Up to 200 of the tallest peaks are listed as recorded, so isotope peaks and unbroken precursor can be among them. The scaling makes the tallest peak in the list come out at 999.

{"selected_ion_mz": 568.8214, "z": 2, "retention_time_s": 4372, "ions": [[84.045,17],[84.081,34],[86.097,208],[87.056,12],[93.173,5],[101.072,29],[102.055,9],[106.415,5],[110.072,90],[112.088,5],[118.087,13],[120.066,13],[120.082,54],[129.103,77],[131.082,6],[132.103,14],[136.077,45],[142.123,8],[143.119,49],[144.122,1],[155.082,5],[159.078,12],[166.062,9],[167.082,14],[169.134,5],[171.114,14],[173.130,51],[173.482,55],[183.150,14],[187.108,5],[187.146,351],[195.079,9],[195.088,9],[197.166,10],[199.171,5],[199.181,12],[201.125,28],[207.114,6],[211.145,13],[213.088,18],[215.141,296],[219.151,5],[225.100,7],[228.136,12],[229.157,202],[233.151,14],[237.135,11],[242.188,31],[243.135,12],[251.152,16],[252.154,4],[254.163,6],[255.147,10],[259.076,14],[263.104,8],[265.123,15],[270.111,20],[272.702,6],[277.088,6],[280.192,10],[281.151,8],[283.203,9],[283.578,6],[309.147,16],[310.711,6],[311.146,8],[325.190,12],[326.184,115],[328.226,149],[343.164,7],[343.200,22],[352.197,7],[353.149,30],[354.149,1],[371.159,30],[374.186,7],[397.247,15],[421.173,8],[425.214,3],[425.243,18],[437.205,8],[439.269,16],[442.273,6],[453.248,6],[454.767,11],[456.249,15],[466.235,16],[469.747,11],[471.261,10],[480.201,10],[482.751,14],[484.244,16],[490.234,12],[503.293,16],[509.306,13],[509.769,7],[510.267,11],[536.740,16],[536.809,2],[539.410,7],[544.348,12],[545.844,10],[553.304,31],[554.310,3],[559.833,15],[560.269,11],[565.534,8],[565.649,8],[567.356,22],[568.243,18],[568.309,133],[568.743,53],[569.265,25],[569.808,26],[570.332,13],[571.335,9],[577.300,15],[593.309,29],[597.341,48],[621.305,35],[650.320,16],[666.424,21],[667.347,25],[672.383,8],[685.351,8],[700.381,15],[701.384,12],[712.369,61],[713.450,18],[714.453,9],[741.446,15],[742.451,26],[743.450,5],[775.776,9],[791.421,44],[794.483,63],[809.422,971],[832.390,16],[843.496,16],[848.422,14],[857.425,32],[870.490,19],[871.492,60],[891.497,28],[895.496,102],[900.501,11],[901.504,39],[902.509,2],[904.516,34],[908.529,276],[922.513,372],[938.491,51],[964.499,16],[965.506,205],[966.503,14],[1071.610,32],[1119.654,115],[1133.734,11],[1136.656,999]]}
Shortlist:
1. TLLPDGTIHGI, probability 99%
Chemical formula: C51H85N13O16
Calculated monoisotopic mass: 1135.6237 Da
Precursor error: +4.0 ppm
Share of listed intensity explained: 41%
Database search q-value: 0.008
Organism: Homo sapiens
Residues the ladder does not order: T1-L2, G6-T7, H9-G10
Assigned peaks: y1 = 132.103, y3 = 326.184, y4 = 439.269, y6 = 597.341, y7 = 712.369, y8 = 809.422, y9 = 922.513, b2 = 215.141, b3 = 328.226, y2-H2O = 171.114, a2 = 187.146, int(GT-CO) = 131.082, int(GT) = 159.078, int(LP-CO) = 183.150, int(HG) = 195.088, int(LP) = 211.145, int(PD) = 213.088, int(IH) = 251.152, int(PDG) = 270.111, int(PDGT) = 371.159, int(PDGTI) = 484.244, int(PDGTIH) = 621.305, immonium L/I = 86.097, immonium H = 110.072, int(IH)+i = 252.154

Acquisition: The material is from Homo sapiens. Recorded for this sample: run type: fraction series; strain: SK-N-MC expressing HLA-A*02:01; material: cells; health: Ewing sarcoma; treatment: untreated; extract: HLA class I peptides (bb7.2 immunoprecipitation); fraction: 4. Sample preparation did not include digestion with a protease. The peptides were measured on Orbitrap Fusion.